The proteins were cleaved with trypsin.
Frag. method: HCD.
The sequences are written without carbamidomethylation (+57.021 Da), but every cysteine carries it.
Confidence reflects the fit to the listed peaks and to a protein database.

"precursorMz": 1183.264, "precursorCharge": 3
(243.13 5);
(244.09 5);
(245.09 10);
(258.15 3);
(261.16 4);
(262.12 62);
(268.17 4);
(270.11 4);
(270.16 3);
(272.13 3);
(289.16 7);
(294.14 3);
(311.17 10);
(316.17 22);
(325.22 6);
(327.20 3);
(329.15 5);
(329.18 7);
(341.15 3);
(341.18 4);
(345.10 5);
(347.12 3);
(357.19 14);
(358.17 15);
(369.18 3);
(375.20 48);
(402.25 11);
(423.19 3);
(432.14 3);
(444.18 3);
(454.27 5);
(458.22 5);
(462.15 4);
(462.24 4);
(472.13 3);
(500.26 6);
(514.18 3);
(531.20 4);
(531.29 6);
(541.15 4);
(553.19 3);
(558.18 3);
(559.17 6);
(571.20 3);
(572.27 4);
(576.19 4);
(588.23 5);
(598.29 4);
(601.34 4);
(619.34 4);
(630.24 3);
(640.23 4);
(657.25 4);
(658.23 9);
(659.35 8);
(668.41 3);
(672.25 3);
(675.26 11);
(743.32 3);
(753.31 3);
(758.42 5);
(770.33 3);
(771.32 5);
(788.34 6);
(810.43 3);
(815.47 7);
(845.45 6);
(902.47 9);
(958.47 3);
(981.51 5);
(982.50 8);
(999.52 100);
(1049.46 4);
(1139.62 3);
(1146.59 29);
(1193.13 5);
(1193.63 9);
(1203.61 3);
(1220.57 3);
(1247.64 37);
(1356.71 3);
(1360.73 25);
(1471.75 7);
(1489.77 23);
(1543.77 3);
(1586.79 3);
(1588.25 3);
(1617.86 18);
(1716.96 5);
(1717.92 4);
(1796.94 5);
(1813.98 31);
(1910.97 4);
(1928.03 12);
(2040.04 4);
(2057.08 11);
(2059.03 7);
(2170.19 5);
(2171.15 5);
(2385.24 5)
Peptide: NFLSGSDDNVISQIENPVKELTFPGSVQEINR at M+1
Estimated confidence: likely, 80%
Alternatives: NFLSGSDDN(deam)VISQIENPVKELTFPGSVQEINR, long shot, 5%
Observed mass: 3546.770 Da (M+1 peak)
Peaks accounted for under the best match:
289.16 → y2
402.25 → y3
531.29 → y4
659.35 → y5
758.42 → y6
845.45 → y7
902.47 → y8
999.52 → y9
500.26 → y9++
1146.59 → y10
1247.64 → y11
1360.73 → y12
1489.77 → y13
1617.86 → y14
1813.98 → y16
1928.03 → y17
2057.08 → y18
2385.24 → y21
1193.13 → y21++
1586.79 → y29++
262.12 → b2
375.20 → b3
462.24 → b4
1049.46 → b10
272.13 → y2-NH3
981.51 → y9-H2O
982.50 → y9-NH3
1471.75 → y13-H2O
1796.94 → y16-NH3
245.09 → b2-NH3
357.19 → b3-H2O
358.17 → b3-NH3
243.13 → int(IE)
244.09 → int(EN)
258.15 → int(KE)
261.16 → int(FL)
311.17 → int(NPV)
325.22 → int(PVK)
327.20 → int(NVI)
329.15 → int(DNV)
329.18 → int(ISQ)
341.15 → int(ENP)
341.18 → int(PGSV)
345.10 → int(DDN)
347.12 → int(SGSD)
432.14 → int(SDDN)
454.27 → int(PVKE)
458.22 → int(SQIE)
598.29 → int(PGSVQE)
1193.63 → y21++ isotope